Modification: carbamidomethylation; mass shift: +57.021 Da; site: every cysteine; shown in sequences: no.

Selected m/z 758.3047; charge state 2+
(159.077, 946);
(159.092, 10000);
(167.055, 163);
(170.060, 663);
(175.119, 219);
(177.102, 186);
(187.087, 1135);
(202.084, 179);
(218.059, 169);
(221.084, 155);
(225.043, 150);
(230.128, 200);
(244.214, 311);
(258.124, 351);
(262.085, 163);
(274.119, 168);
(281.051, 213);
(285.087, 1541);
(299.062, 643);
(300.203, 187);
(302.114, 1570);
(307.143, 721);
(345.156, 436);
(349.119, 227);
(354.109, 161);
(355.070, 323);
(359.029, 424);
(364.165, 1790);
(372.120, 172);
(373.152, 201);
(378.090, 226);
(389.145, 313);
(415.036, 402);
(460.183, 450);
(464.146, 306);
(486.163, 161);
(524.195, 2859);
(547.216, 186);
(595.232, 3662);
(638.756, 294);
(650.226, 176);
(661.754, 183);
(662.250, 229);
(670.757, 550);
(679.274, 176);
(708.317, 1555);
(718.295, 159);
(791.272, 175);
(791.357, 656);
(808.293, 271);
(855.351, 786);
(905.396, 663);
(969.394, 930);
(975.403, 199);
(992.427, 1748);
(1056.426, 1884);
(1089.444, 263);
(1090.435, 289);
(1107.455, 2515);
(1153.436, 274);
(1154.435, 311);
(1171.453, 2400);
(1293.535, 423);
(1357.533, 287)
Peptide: SAWDSNM[+15.9949]IACGCK
Confidence in the match: 0.99
Modified residues: oxidation on M7
Chemical formula: C60H94N18O22S3
Theoretical neutral mass: 1514.5952 Da
Bond coverage: 10 of 12
Order not shown by the fragments: S1-A2, C12-K13
Fragment assignments: 159.077 -> b2; 159.092 -> W immonium; 218.059 -> int(CG); 230.128 -> int(AW-CO); 258.124 -> int(AW); 262.085 -> int(NM[+15.9949]); 274.119 -> int(WD-CO); 302.114 -> int(WD); 307.143 -> y2; 345.156 -> b3; 349.119 -> int(SNM[+15.9949]); 364.165 -> y3; 373.152 -> int(AWD); 378.090 -> int(CGC); 389.145 -> int(WDS); 460.183 -> b4; 464.146 -> int(DSNM[+15.9949]); 524.195 -> y4; 547.216 -> b5; 595.232 -> y5; 670.757 -> y11-NH3++; 679.274 -> y11++; 708.317 -> y6; 791.272 -> b7-NH3; 791.357 -> y7-CH4SO; 808.293 -> b7; 855.351 -> y7; 905.396 -> y8-CH4SO; 969.394 -> y8; 992.427 -> y9-CH4SO; 1056.426 -> y9; 1107.455 -> y10-CH4SO; 1153.436 -> y10-H2O; 1154.435 -> y10-NH3; 1171.453 -> y10; 1293.535 -> y11-CH4SO; 1357.533 -> y11

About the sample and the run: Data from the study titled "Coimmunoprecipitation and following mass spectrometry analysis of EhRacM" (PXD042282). The sample material stems from Entamoeba histolytica HM-1:IMSS. Sample conditions: strain: HM-1:IMSS; material: trophozoites; genotype: empty vector (pEhEx-HA mock); treatment: DSP crosslinking; medium: BIS medium; extract: anti-HA co-immunoprecipitation eluate. Digestion was done with trypsin. Note that the instrument was Orbitrap Fusion Lumos.